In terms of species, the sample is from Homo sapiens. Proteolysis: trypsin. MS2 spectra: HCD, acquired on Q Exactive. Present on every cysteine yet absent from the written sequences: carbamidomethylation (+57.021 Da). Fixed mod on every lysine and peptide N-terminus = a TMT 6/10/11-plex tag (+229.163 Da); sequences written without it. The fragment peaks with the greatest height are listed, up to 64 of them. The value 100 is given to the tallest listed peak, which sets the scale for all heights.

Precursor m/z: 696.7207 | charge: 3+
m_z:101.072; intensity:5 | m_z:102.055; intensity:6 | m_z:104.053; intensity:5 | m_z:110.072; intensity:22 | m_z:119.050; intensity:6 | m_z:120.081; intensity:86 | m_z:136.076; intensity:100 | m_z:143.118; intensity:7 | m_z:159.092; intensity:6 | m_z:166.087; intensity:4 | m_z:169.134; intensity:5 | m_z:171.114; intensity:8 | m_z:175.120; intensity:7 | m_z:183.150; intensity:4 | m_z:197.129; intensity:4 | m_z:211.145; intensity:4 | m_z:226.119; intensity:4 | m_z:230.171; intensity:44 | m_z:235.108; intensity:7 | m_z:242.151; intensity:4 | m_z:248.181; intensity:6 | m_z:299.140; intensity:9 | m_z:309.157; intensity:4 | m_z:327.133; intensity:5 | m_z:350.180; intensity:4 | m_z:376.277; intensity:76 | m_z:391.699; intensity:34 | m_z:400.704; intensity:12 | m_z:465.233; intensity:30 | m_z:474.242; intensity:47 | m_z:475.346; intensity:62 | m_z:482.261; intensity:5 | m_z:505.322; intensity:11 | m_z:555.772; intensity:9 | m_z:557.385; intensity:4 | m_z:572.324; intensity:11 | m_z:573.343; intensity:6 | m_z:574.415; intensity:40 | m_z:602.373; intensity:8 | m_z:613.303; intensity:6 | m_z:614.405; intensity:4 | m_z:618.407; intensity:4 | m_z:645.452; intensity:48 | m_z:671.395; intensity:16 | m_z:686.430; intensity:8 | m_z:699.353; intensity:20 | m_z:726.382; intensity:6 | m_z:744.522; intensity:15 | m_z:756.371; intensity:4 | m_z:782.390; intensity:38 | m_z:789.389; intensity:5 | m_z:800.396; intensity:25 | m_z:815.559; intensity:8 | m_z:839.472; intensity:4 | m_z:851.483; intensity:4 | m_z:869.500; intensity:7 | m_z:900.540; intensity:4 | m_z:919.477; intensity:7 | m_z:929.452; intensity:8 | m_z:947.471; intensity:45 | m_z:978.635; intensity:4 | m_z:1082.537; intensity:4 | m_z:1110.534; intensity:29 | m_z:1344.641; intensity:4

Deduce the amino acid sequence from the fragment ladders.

The precursor's neutral mass is 2087.140 Da, given m/z 696.7207 and charge 3+.

y fragments, read from the C-terminus, starting with one water and one proton (19.018):
y1 376.277: +357.259 = K(+229.16)
y2 475.346: +99.069 = V
y3 574.415: +99.069 = V
y4 645.452: +71.037 = A
y5 744.522: +99.070 = V
y6 815.559: +71.037 = A
Whole peptide (MH+) minus the last y ion: 1272.59 = a gap (residues unknown)

With a proton (1.007) as the starting point, the b ladder from the N-terminus reads:
b2 474.242: +473.235 = tentatively D + E, or M(+15.99) + P, after taking off the terminal +229.16, order unknown
b4 699.353: +225.111 = tentatively P + Q, order unknown
b5 800.396: +101.043 = T
b6 947.471: +147.075 = F
b7 1110.534: +163.063 = Y
b9 1344.641: +234.107 = tentatively A + Y, or F + S, or H + P, order unknown

The complement of y 815.559 lies 163.06 from b 1110.534: Y

So far the sequence reads [473.235][225.111]TFYYAVAVVK, with masses in place of the unread parts.

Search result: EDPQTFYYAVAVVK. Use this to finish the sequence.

The gap of 473.235 is (tmt)-ED, calculated 473.232.
The gap of 225.111 is PQ, calculated 225.111.
Its calculated mass is 2087.134 Da, and the precursor gives 2087.140.

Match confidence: high
Assignments: 376.28 y1 | 475.35 y2 | 574.42 y3 | 645.45 y4 | 744.52 y5 | 815.56 y6 | 474.24 b2 | 699.35 b4 | 800.40 b5 | 947.47 b6 | 1110.53 b7 | 1344.64 b9 | 557.39 y3-NH3 | 782.39 b5-H2O | 929.45 b6-H2O | 919.48 a6 | 1082.54 a7 | 143.12 internal AV-CO | 171.11 internal AV | 226.12 internal PQ | 235.11 internal YA | 242.15 internal AVA | 299.14 internal YY-CO | 327.13 internal YY | 101.07 immonium Q | 102.06 immonium E | 120.08 immonium F | 136.08 immonium Y | 230.17 intact tag